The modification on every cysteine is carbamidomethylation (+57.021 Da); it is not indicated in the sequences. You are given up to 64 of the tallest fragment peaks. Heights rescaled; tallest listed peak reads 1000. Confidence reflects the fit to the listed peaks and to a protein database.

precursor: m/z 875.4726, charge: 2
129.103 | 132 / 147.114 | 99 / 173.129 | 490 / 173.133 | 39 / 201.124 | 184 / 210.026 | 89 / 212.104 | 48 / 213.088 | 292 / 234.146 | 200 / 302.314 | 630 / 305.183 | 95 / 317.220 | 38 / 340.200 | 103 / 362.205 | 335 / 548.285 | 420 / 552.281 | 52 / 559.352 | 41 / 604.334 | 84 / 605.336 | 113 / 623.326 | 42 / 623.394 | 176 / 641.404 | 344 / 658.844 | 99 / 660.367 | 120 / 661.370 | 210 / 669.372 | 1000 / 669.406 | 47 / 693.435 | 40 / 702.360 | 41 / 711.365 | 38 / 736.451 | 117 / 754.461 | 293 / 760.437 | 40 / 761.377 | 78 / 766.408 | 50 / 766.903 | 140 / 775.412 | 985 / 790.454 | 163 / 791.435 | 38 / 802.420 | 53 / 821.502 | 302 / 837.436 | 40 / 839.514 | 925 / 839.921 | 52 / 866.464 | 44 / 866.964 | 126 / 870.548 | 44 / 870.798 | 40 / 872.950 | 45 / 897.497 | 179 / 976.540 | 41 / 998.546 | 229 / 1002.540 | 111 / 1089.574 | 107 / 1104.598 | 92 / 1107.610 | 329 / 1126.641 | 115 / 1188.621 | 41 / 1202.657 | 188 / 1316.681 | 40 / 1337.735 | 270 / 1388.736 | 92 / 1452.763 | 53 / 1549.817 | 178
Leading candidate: SLPDPNKTHVIWGASK
Posterior probability: 0.99
Backbone bonds with an ion: 13 of 15 | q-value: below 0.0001 | Organism: Bos taurus | Neutral mass: 1748.931 Da | Order not shown by the fragments: S1-L2, P5-N6
Marked peaks: 129.103 = y1-H2O+ | 147.114 = y1+ | 173.129 = a2+ | 201.124 = b2+ | 212.104 = PN internal | 213.088 = PD internal | 234.146 = y2+ | 305.183 = y3+ | 340.200 = PNK internal | 362.205 = y4+ | 548.285 = y5+ | 552.281 = PDPNK internal | 660.367 = y12-H2O++ | 661.370 = y6+ | 669.372 = y12++ | 760.437 = y7+ | 766.408 = y14-H2O++ | 766.903 = y14-NH3++ | 775.412 = y14++ | 802.420 = b15++ | 866.464 = precursor-H2O++ | 866.964 = precursor-NH3++ | 897.497 = y8+ | 998.546 = y9+ | 1089.574 = b10+ | 1126.641 = y10+ | 1202.657 = b11+ | 1337.735 = y12+ | 1388.736 = b12+ | 1452.763 = y13+ | 1549.817 = y14+

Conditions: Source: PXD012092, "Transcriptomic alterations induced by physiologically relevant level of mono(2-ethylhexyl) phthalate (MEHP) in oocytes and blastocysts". Material from Bos taurus was analysed. Conditions of this sample: material: in vitro matured oocytes (pool of 200). The peptides come from proteins digested with trypsin. The instrument used was Q Exactive.